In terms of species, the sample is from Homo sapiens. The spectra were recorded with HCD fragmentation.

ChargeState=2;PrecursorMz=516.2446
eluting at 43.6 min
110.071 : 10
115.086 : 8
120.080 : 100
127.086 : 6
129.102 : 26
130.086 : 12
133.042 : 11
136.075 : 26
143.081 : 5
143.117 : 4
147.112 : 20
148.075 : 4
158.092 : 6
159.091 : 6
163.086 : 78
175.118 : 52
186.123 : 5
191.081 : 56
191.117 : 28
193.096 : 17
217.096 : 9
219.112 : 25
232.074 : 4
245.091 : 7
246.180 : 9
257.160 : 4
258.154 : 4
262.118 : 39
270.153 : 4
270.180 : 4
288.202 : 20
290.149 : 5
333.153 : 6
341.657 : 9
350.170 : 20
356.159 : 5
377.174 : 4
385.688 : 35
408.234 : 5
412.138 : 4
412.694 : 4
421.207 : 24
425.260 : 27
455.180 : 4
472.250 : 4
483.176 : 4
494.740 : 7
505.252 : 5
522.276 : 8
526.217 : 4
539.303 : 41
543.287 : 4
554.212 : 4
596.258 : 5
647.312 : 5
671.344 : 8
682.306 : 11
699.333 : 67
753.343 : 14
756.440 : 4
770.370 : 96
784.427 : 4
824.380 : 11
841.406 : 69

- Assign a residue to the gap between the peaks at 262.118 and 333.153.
  That is a gap of 71.035, so it matches alanine (A) (residue mass 71.037).

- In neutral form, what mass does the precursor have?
  Computed: 1030.475 Da. Method: (m/z − 1.00728) × 2.

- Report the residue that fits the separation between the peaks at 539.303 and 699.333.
  The distance between the peaks is 160.030, which fits the residue mass of cysteine (C) with carbamidomethylation, 160.031.

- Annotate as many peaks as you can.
  120.080: imm F; 770.370: y_6; 163.086: a_1; 841.406: y_7; 699.333: y_5; 191.081: b_1; 175.118: y_1; 539.303: y_4; 262.118: b_2; 385.688: y_6++; 425.260: y_3; 421.207: y_7++; 288.202: y_2; 350.170: y_5++; 753.343: y_6-NH3; 133.042: imm C(cam); 682.306: y_5-NH3; 824.380: y_7-NH3; 110.071: imm H; 341.657: y_5-NH3++; 522.276: y_4-NH3; 115.086: internal-AA-CO; 158.092: y_1-NH3; 333.153: b_3; 408.234: y_3-NH3; 143.081: internal-AA; 483.176: internal-AC(cam)NH; 412.138: internal-C(cam)NH; 377.174: y_6-NH3++; 270.153: y_4++; 412.694: y_7-NH3++; 232.074: internal-AC(cam)

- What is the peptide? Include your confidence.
  (carb)-FAAC(cam)NHLR (99%)

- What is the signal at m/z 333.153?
  The ion b_3 gives the peak at m/z 333.153; it corresponds to the first 3 residues (FAA), charge 1+.

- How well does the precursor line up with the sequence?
  The expected m/z is 516.2456, making the error -2.0 ppm.

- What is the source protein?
  Pancreatic triacylglycerol lipase (PNLIP, P16233), residues 275 to 282.